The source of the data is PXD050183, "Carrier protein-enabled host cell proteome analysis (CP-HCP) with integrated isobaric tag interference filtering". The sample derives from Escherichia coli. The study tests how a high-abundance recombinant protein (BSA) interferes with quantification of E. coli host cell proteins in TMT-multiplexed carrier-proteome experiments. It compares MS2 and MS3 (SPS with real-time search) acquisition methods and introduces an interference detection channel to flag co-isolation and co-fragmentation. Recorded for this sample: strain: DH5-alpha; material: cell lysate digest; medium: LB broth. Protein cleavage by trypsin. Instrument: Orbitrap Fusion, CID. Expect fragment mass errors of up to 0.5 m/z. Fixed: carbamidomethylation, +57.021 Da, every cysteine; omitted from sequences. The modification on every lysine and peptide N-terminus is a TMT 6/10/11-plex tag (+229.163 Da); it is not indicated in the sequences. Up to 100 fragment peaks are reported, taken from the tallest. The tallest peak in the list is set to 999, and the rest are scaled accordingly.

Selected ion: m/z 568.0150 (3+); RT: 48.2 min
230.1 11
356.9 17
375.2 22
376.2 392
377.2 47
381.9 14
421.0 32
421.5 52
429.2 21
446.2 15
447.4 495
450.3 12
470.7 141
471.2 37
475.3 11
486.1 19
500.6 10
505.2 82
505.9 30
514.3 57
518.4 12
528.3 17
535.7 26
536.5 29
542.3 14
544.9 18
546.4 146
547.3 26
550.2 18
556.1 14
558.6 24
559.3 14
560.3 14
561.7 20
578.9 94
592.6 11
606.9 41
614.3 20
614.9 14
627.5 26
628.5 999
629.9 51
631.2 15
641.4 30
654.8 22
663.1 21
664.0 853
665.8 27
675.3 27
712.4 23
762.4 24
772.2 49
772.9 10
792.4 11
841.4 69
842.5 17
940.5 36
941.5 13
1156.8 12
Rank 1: QAIVAEVSEVAK
Certainty: 0.99
Modifications: only the fixed ones
Error: +9.0 ppm
Bond coverage: 8 of 11
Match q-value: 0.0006
From protein: Large ribosomal subunit protein uL10 (rplJ, P0A7J5)
Taxon: Escherichia coli
Neutral mass: 1701.023 Da
Residues the ladder does not order: Q1-V4
Peaks accounted for: 376.2: y1, 377.2: y1 13C, 447.4: y2, 470.7: b7^2+, 505.2: b8-H2O^2+, 546.4: y3, 547.3: y3 13C, 578.9: b9^2+, 628.5: b10^2+, 641.4: b4, 654.8: b11-H2O^2+, 664.0: b11^2+, 675.3: y4, 712.4: b5, 762.4: y5, 841.4: b6, 842.5: b6 13C, 940.5: b7, 941.5: b7 13C